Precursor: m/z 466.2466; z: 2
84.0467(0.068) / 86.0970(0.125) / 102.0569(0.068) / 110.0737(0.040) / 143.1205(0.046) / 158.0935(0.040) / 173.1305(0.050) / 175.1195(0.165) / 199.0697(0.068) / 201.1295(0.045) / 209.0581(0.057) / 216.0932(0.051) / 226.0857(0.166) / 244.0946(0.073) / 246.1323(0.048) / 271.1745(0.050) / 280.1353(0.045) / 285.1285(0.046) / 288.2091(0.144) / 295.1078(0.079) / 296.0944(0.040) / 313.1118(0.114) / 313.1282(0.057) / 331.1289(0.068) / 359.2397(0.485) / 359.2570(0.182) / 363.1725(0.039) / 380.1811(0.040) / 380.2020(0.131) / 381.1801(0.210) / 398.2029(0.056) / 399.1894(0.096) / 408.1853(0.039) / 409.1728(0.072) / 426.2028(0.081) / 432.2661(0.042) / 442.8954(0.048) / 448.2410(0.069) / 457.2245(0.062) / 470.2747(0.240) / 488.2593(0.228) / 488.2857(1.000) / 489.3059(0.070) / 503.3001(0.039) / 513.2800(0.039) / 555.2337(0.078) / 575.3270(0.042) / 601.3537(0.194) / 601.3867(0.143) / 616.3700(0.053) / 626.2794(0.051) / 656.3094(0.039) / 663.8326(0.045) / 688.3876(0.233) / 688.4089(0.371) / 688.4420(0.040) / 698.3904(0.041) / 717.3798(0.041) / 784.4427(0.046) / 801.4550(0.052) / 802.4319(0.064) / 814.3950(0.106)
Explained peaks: y1 at 175.1195, y2 at 288.2091, y3 at 359.2397, y4 at 488.2857, y6 at 688.4089, y7 at 802.4319, b2 at 244.0946, b3 at 331.1289, y1-NH3 at 158.0935, y2-NH3 at 271.1745, y4-H2O at 470.2747, y7-H2O at 784.4427, b2-H2O at 226.0857, b3-H2O at 313.1118, b4-H2O at 426.2028, b5-H2O at 555.2337, b6-H2O at 626.2794, a1 at 102.0569, imm(L/I) at 86.0970
Proposed sequence: ENSLEAIR
Chance of being right: 0.99
Lower-ranked matches: none found
Mods: none | Residues whose order the peaks leave open: none

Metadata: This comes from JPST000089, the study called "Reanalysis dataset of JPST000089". Organism(s): Homo sapiens. Recorded for this sample: strain: TIG-120; material: dermal fibroblast cells. Protease: trypsin. MS used: TripleTOF 5600.